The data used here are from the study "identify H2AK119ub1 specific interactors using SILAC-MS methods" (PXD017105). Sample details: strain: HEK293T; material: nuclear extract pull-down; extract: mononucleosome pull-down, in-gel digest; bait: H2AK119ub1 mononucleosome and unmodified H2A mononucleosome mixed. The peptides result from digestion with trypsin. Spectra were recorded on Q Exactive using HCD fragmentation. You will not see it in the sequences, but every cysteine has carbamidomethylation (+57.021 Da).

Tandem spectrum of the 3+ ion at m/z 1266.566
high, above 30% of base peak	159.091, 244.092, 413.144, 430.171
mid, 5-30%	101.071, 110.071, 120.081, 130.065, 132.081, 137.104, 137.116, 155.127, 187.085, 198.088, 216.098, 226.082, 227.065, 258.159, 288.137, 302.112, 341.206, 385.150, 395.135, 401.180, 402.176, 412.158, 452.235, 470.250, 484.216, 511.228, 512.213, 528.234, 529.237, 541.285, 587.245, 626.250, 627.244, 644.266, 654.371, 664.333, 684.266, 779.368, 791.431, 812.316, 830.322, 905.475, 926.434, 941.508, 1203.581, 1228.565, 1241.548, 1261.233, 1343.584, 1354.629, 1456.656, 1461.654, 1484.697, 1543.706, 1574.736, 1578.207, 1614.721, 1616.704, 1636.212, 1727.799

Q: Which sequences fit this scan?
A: QDWVDGEPTEAEK(+8)DFWELASLDCYNHLAEWK(+8)
Match confidence: 0.90

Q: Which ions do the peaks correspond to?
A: 159.091 is Imm-W, 430.171 is b3, 244.092 is b2, 413.144 is b3-NH3, 341.206 is y2, 541.285 is y4, 512.213 is b4-NH3, 1543.706 is y12, 1228.565 is y9, 226.082 is b2-H2O, 1343.584 is y10, 227.065 is b2-NH3, 137.116 is y1-H2O, 452.235 is y3-H2O, 155.127 is y1, 529.237 is b4, 626.250 is b5-H2O, 812.316 is b7-H2O, 1456.656 is y11, 412.158 is b3-H2O, 216.098 is a2, 1484.697 is y24^2, 791.431 is y6, 830.322 is b7, 627.244 is b5-NH3, 511.228 is b4-H2O, 402.176 is a3, 644.266 is b5, 401.180 is internal DWV, 1614.721 is y13, 302.112 is internal DW, 654.371 is y5, 905.475 is y7, 120.081 is Imm-F, 1727.799 is y14, 101.071 is a1, 684.266 is b6-NH3, 470.250 is y3, 664.333 is internal PTEAEK(+8), 110.071 is Imm-H